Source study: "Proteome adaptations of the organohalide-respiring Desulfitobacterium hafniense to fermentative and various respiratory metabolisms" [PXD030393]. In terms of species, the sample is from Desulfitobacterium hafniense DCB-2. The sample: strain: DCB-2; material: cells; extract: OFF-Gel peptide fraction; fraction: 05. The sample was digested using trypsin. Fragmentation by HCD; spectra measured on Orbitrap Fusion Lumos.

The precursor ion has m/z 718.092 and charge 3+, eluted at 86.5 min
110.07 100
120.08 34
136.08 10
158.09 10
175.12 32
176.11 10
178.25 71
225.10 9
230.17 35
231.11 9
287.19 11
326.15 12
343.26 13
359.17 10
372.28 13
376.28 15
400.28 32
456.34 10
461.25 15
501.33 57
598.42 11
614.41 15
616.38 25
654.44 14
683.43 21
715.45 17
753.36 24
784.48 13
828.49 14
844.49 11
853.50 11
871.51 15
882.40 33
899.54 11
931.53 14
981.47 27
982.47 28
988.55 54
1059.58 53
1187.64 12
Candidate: [+229.1629]-IK[+229.1629]TDEAHAALAVLGER, very likely
PTMs: a TMT 6/10/11-plex tag on the N-terminus and a TMT 6/10/11-plex tag on K2
Elemental formula: C89[13C]8H164N24[15N]2O28
Calculated mass: 2151.2417 Da
Protein: Farnesyl diphosphate synthase (Dhaf_3491, B8FQ48)
Measured neutral mass: 2151.254 Da
Stretches of unproven order: K2-H7, A9-E15
Fragment assignments: 110.07 Imm-H; 158.09 y1-17; 175.12 y1; 230.17 intact tag; 343.26 b1; 828.49 y8; 899.54 y9